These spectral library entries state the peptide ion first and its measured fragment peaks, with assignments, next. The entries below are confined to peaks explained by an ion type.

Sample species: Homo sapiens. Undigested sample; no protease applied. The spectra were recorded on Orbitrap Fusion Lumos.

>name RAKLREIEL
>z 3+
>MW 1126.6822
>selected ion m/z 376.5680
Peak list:
102.05 156 [immonium E]
132.10 1787 [y1]
228.15 167 [b2]
243.13 681 [y2-H2O]
356.24 139 [b3]
368.73 441 [b6-H2O++]
425.77 205 [b7-NH3++]
625.42 685 [b5]
726.47 1988 [a6]
737.44 764 [b6-NH3]
754.47 5341 [b6]
839.55 8988 [a7]
867.55 2386 [b7]
968.60 9023 [a8]
979.57 1395 [b8-NH3]
996.59 9999 [b8]
Confidence: confident, 99%

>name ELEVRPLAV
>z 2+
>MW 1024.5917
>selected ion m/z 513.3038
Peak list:
118.09 2060 [y1]
183.15 399 [int(PL-CO)]
189.12 1874 [y2]
211.14 354 [int(PL)]
215.14 3813 [a2]
225.12 1228 [b2-H2O]
243.13 1090 [b2]
282.18 293 [int(PLA)]
353.70 159 [b6-H2O++]
354.17 1225 [b3-H2O]
367.24 103 [int(RPL)]
372.18 337 [b3]
385.22 187 [int(EVR)]
399.26 806 [y4]
438.28 319 [int(RPLA)]
453.23 379 [b4-H2O]
466.31 102 [int(VRPL)]
555.36 3693 [y5]
609.33 3300 [b5-H2O]
627.35 551 [b5]
654.43 4643 [y6]
706.39 192 [b6-H2O]
765.46 773 [y7-H2O]
783.47 9999 [y7]
809.49 293 [a7]
819.47 7104 [b7-H2O]
837.48 1042 [b7]
880.53 262 [a8]
890.51 8598 [b8-H2O]
896.55 567 [y8]
908.52 1836 [b8]
Confidence: confident, 99%

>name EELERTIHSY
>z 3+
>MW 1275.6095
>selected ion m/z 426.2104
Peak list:
110.07 3115 [immonium H]
136.08 2179 [immonium Y]
182.08 2433 [y1]
231.10 783 [a2]
241.08 2098 [b2-H2O]
269.11 3957 [y2]
388.16 948 [y3-H2O]
406.17 1324 [y3]
500.28 1355 [int(LERT)]
508.30 1484 [int(RTIH)]
620.30 561 [y5]
776.40 3213 [y6]
853.44 659 [b7-H2O]
887.43 7167 [y7-H2O]
905.44 9999 [y7]
1000.52 5761 [y8-H2O]
1018.53 9032 [y8]
1129.56 2282 [y9-H2O]
1147.57 1289 [y9]
Confidence: confident, 99%

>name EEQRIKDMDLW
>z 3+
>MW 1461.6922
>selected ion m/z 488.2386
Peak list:
159.09 5351 [immonium W]
187.09 599 [y1-H2O]
205.10 6452 [y1]
219.08 958 [int(DM-CO)]
231.10 855 [a2]
241.08 637 [b2-H2O]
247.07 874 [int(DM)]
259.09 378 [b2]
318.18 415 [y2]
362.10 1253 [int(DMD)]
490.20 542 [int(KDMD)]
525.24 1592 [b4-H2O]
543.25 1276 [b4]
628.34 622 [a5]
638.32 3264 [b5-H2O]
656.34 1572 [b5]
766.42 1374 [b6-H2O]
784.43 1351 [b6]
881.45 5197 [b7-H2O]
899.46 3217 [b7]
1012.49 3213 [b8-H2O]
1030.50 2285 [b8]
1127.51 9999 [b9-H2O]
1145.52 9332 [b9]
1230.61 5991 [a10]
1240.60 4157 [b10-H2O]
1258.61 2849 [b10]
1333.64 492 [y10]
Confidence: confident, 99%

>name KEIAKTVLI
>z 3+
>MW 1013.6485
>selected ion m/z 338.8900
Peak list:
132.10 7110 [y1]
240.13 1721 [b2-H2O]
258.14 714 [b2]
336.21 568 [b6++]
371.23 820 [b3]
414.27 882 [a4]
424.25 705 [b4-H2O]
442.26 1040 [b4]
542.37 616 [a5]
552.35 862 [b5-H2O]
570.36 3185 [b5]
643.41 4171 [a6]
653.40 4689 [b6-H2O]
671.41 9999 [b6]
770.48 910 [b7]
Confidence: confident, 99%